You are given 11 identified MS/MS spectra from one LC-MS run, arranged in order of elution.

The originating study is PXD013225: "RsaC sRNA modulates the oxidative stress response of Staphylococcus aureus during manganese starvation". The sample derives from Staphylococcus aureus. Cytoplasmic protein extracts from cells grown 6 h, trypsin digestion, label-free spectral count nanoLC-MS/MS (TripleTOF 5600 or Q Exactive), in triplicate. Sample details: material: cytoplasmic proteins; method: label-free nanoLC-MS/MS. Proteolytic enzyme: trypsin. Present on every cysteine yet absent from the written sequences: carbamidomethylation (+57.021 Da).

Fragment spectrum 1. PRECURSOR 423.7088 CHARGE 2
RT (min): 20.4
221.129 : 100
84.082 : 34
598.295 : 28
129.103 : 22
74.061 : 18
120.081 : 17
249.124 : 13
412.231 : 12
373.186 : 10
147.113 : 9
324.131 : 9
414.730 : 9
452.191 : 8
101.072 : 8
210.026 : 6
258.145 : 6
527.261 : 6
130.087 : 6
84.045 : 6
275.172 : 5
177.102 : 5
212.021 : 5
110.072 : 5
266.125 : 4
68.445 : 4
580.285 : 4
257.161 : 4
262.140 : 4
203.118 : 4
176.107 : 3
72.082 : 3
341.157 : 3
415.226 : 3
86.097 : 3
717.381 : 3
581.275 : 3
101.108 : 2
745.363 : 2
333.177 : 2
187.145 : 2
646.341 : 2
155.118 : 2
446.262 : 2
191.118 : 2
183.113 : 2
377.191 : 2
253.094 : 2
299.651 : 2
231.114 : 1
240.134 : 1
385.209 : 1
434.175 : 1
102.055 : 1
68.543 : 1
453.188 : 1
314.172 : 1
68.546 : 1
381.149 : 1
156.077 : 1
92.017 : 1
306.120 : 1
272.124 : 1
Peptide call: TFADHQK
Posterior probability: 99%
Alternatives: -
Modified residues: none
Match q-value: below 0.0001
Observed mass: 845.403 Da
Ions assigned: y1 (147.113) | y2 (275.172) | y3 (412.231) | y4 (527.261) | y5 (598.295) | y5(2+) (299.651) | y6 (745.363) | y6(2+) (373.186) | b2 (249.124) | y1-18 (129.103) | y1-17 (130.087) | y2-18 (257.161) | y2-17 (258.145) | y5-18 (580.285) | b2-18 (231.114) | a1 (74.061) | a2 (221.129) | DH internal (253.094) | HQ internal (266.125) | ADH internal (324.131) | DHQ internal (381.149) | ADHQ internal (452.191) | immonium Q-17 (84.045) | immonium K-17 (84.082) | immonium Q (101.072) | immonium K (101.108) | immonium H (110.072) | immonium F (120.081)

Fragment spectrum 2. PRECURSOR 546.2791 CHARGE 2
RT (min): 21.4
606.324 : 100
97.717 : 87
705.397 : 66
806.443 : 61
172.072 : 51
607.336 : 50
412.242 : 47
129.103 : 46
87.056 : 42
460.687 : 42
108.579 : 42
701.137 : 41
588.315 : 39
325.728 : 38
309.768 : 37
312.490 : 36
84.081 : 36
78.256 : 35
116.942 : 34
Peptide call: GNNTVMAKEK
Posterior probability: 90%
Alternatives: -
Modified residues: none
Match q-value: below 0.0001
Observed mass: 1090.544 Da
Ions assigned: y5 (606.324) | y6 (705.397) | y7 (806.443) | b2 (172.072) | y1-18 (129.103) | y5-18 (588.315) | immonium K-17 (84.081) | immonium N (87.056)

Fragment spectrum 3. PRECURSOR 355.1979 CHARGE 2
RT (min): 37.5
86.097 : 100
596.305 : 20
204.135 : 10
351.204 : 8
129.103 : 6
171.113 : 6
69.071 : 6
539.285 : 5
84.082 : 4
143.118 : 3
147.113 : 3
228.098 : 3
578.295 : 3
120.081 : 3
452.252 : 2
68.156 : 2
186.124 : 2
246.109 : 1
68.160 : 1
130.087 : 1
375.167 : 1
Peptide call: IGSTFGK
Posterior probability: 99%
Alternatives: -
Modified residues: none
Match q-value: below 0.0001
Observed mass: 708.381 Da
Ions assigned: y1 (147.113) | y2 (204.135) | y3 (351.204) | y4 (452.252) | y5 (539.285) | y6 (596.305) | b2 (171.113) | y1-18 (129.103) | y1-17 (130.087) | y2-18 (186.124) | y6-18 (578.295) | a2 (143.118) | GST-18 internal (228.098) | GST internal (246.109) | immonium K-17 (84.082) | immonium L/I (86.097) | immonium F (120.081)

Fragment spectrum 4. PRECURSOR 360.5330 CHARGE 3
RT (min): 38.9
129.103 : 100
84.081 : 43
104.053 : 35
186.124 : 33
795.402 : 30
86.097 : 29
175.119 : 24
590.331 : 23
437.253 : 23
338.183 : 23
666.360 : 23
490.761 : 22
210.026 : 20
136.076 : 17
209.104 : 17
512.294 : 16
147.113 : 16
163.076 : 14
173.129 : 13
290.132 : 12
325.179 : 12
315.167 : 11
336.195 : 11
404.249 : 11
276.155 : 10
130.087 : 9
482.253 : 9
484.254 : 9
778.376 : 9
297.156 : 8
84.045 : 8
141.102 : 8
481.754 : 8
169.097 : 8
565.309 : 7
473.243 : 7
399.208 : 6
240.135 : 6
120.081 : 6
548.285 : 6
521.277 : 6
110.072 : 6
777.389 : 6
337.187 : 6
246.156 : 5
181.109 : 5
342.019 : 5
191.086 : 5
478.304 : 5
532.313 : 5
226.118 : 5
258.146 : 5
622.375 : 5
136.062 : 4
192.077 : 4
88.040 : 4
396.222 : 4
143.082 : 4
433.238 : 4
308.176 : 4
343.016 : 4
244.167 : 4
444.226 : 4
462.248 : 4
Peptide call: VGKETQVYR
Posterior probability: 99%
Alternatives: -
Modified residues: none
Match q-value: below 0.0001
Observed mass: 1078.577 Da
Ions assigned: y1 (175.119) | y2 (338.183) | y3 (437.253) | y4 (565.309) | y5 (666.360) | y6 (795.402) | y7(2+) (462.248) | y8(2+) (490.761) | b5(2+) (258.146) | y4-17 (548.285) | y6-18 (777.389) | y6-17 (778.376) | y8-18(2+) (481.754) | y8-17(2+) (482.253) | b4-18 (396.222) | a2 (129.103) | GKE-18 internal (297.156) | GKE internal (315.167) | immonium E-18 (84.045) | immonium K-17 (84.081) | immonium Y (136.076)

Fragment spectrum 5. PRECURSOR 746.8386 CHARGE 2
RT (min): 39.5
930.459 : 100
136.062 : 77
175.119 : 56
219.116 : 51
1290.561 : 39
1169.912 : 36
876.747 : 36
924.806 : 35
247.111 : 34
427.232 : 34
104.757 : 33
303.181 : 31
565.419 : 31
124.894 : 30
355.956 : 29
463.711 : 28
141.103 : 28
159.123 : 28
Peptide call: M(ox)VDSNPTQTAEQR
Posterior probability: 90%
Alternatives: -
Modified residues: oxidation on M1
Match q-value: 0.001
Observed mass: 1491.663 Da
Ions assigned: y1 (175.119) | y2 (303.181) | y8 (930.459) | b2 (247.111) | a2 (219.116)

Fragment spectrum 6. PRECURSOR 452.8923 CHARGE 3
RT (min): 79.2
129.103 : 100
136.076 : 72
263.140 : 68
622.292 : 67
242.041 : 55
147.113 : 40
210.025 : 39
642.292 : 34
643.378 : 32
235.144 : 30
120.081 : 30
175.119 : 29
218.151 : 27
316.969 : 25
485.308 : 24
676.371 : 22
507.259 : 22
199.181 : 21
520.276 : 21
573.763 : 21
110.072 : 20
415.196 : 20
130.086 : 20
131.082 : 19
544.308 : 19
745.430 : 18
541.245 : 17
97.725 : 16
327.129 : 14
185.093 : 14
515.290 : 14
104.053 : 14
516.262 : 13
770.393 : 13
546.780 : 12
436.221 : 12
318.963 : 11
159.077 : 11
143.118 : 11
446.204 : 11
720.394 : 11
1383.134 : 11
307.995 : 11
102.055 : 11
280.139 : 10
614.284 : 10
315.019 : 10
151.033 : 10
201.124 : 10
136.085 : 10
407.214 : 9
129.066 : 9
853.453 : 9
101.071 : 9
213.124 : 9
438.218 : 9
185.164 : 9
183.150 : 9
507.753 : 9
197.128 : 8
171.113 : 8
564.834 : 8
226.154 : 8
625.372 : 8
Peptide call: LPDNFKTYCAK
Posterior probability: 99%
Alternatives: -
Modified residues: only the fixed ones
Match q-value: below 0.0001
Observed mass: 1355.655 Da
Ions assigned: y1 (147.113) | y2 (218.151) | y4 (541.245) | y5 (642.292) | y6 (770.393) | y9(2+) (573.763) | y10(2+) (622.292) | y10(3+) (415.196) | y1-18 (129.103) | y1-17 (130.086) | y2-17 (201.124) | a2 (183.150) | PDN internal (327.129) | immonium F (120.081) | immonium Y (136.076)

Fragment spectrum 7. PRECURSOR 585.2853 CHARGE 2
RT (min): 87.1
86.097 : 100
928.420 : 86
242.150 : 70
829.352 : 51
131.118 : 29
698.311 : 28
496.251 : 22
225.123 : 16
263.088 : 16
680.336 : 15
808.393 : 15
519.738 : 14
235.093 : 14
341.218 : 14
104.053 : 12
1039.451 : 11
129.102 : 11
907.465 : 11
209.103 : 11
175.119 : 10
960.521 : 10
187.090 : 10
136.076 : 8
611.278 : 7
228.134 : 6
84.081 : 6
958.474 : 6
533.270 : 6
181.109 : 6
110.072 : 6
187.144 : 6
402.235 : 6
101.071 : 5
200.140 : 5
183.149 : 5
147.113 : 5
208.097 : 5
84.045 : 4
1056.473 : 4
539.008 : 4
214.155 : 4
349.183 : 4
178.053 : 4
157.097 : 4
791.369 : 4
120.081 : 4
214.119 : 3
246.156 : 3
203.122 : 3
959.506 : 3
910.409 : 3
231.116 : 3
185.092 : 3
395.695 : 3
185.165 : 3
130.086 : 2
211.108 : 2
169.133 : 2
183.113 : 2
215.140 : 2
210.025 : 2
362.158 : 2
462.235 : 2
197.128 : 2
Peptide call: IQVMSDFSSR
Posterior probability: 99%
Alternatives: -
Modified residues: none
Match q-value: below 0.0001
Observed mass: 1168.556 Da
Ions assigned: y1 (175.119) | y3 (349.183) | y4 (496.251) | y5 (611.278) | y6 (698.311) | y7 (829.352) | y8 (928.420) | y9 (1056.473) | b2 (242.150) | b3 (341.218) | y8-18 (910.409) | y9-17 (1039.451) | y9-18(2+) (519.738) | b2-17 (225.123) | a2 (214.155) | QV-28 internal (200.140) | VM-28 internal (203.122) | QV internal (228.134) | VM internal (231.116) | immonium Q-17 (84.045) | immonium L/I (86.097) | immonium Q (101.071) | immonium M (104.053) | immonium F (120.081)

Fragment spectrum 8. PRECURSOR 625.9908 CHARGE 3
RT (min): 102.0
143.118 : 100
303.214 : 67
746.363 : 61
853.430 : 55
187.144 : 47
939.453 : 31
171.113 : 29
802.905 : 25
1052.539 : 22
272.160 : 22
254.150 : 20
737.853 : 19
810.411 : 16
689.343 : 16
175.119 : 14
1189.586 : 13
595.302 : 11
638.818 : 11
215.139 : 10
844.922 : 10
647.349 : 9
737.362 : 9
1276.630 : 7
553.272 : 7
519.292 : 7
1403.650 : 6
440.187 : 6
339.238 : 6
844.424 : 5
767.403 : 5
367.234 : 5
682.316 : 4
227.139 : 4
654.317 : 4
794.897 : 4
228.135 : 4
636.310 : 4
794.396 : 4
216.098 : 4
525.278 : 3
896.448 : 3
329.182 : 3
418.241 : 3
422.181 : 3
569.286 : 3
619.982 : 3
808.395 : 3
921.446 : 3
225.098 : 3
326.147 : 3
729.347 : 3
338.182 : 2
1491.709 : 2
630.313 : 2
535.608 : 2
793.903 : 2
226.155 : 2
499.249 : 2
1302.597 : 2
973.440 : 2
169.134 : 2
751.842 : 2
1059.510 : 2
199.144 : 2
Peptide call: GITINTSHIEYQTDKR
Posterior probability: 99%
Alternatives: -
Modified residues: none
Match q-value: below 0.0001
Observed mass: 1874.951 Da
Ions assigned: y1 (175.119) | y2 (303.214) | y3 (418.241) | y4 (519.292) | y5 (647.349) | y6 (810.411) | y7 (939.453) | y8 (1052.539) | y9 (1189.586) | y9(2+) (595.302) | y10 (1276.630) | y10(2+) (638.818) | y11(2+) (689.343) | y12 (1491.709) | y12(2+) (746.363) | y13(2+) (802.905) | y13(3+) (535.608) | y14(2+) (853.430) | y14(3+) (569.286) | b2 (171.113) | b3 (272.160) | y7-18 (921.446) | y12-18(2+) (737.362) | y12-17(2+) (737.853) | y13-18(2+) (793.903) | y13-17(2+) (794.396) | y14-18(2+) (844.424) | y14-17(2+) (844.922) | b3-18 (254.150) | b4-18 (367.234) | a2 (143.118) | precursor-18(3+) (619.982) | IT-28 internal (187.144) | IT internal (215.139) | NT internal (216.098) | SH internal (225.098) | IN internal (228.135) | TSH internal (326.147) | TIN internal (329.182) | SHI internal (338.182) | NTSH internal (440.187) | y13-17(2+) M+1 (794.897)

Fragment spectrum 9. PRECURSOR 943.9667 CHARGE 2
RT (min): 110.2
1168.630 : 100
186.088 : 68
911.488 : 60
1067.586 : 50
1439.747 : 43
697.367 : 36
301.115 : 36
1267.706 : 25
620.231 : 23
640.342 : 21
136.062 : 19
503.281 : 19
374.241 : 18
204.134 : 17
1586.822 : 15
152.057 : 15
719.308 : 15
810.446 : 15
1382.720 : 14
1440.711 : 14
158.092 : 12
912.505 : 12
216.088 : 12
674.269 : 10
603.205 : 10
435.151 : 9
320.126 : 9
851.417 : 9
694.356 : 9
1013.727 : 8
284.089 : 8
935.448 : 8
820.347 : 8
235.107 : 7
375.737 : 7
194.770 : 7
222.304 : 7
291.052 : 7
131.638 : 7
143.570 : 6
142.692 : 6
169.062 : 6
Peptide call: NADFGDVTGVTLGHEGIGK
Posterior probability: 99%
Alternatives: -
Modified residues: none
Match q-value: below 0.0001
Observed mass: 1885.919 Da
Ions assigned: y2 (204.134) | y4 (374.241) | y5 (503.281) | y6 (640.342) | y7 (697.367) | y8 (810.446) | y9 (911.488) | y11 (1067.586) | y12 (1168.630) | y13 (1267.706) | y14 (1382.720) | y15 (1439.747) | y16 (1586.822) | y17(2+) (851.417) | b2 (186.088) | b3 (301.115) | b6 (620.231) | b7 (719.308) | b8 (820.347) | b2-17 (169.062) | b3-17 (284.089) | b6-17 (603.205) | a2 (158.092) | precursor-17(2+) (935.448) | DFG internal (320.126) | DFGD internal (435.151)

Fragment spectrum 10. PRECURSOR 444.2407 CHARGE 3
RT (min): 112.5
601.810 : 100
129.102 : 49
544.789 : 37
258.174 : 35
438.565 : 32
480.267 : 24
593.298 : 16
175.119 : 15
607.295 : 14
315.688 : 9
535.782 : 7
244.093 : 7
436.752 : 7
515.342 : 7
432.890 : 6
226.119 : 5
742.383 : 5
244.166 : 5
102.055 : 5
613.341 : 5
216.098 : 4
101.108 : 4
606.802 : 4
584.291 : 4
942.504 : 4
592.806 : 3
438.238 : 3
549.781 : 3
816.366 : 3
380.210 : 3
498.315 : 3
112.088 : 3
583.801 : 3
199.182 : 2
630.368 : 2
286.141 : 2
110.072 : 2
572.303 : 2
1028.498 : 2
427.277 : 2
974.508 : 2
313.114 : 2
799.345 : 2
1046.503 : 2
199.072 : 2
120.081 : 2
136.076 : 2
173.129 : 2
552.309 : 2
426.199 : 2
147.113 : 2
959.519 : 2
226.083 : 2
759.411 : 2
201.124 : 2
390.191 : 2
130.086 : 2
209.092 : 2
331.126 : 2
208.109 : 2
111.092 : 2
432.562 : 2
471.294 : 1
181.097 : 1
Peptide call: KNESLEDALRR
Posterior probability: 99%
Alternatives: -
Modified residues: none
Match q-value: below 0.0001
Observed mass: 1329.700 Da
Ions assigned: y1 (175.119) | y4 (515.342) | y4(2+) (258.174) | y5 (630.368) | y5(2+) (315.688) | y6 (759.411) | y6(2+) (380.210) | y7(2+) (436.752) | y8 (959.519) | y8(2+) (480.267) | y9(2+) (544.789) | y10(2+) (601.810) | b5 (572.303) | b7 (816.366) | y3-17 (427.277) | y4-17 (498.315) | y5-17 (613.341) | y6-17 (742.383) | y8-17 (942.504) | y9-18(2+) (535.782) | y10-18(2+) (592.806) | y10-17(2+) (593.298) | b2-17 (226.119) | b7-17 (799.345) | a1 (101.108) | precursor-18(3+) (438.238) | precursor-17(3+) (438.565) | SL-28 internal (173.129) | SL internal (201.124) | NE-28 internal (216.098) | NE-18 internal (226.083) | NE internal (244.093) | NES-18 internal (313.114) | NES internal (331.126) | immonium E (102.055) | immonium R-17 (112.088)

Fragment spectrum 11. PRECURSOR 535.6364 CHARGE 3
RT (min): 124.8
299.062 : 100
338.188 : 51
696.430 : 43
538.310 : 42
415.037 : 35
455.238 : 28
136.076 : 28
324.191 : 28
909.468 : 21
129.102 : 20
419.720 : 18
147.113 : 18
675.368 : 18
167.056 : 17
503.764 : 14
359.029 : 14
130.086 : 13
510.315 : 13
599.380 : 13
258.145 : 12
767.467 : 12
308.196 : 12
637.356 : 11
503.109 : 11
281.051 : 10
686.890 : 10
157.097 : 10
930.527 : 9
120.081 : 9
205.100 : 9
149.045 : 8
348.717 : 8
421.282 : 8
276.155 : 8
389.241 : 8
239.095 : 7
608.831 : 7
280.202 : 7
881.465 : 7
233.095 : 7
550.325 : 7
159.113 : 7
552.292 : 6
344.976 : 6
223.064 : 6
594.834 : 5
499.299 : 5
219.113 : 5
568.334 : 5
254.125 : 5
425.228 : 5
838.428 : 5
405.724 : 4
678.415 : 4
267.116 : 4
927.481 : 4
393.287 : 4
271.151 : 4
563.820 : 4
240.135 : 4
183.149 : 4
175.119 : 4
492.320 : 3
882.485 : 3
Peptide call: NRPGIHYAPPILEK
Posterior probability: 99%
Alternatives: -
Modified residues: none
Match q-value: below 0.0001
Observed mass: 1603.887 Da
Ions assigned: y1 (147.113) | y2 (276.155) | y3 (389.241) | y5 (599.380) | y6 (696.430) | y6(2+) (348.717) | y7 (767.467) | y8 (930.527) | b2 (271.151) | b4 (425.228) | b5 (538.310) | b6 (675.368) | b6(2+) (338.188) | b7 (838.428) | b7(2+) (419.720) | b8 (909.468) | b8(2+) (455.238) | b9(2+) (503.764) | b10(2+) (552.292) | b11(2+) (608.831) | y1-18 (129.102) | y1-17 (130.086) | y2-18 (258.145) | y6-18 (678.415) | b2-17 (254.125) | a5 (510.315) | PPI internal (308.196) | PPIL internal (421.282) | PPILE internal (550.325) | immonium Y (136.076)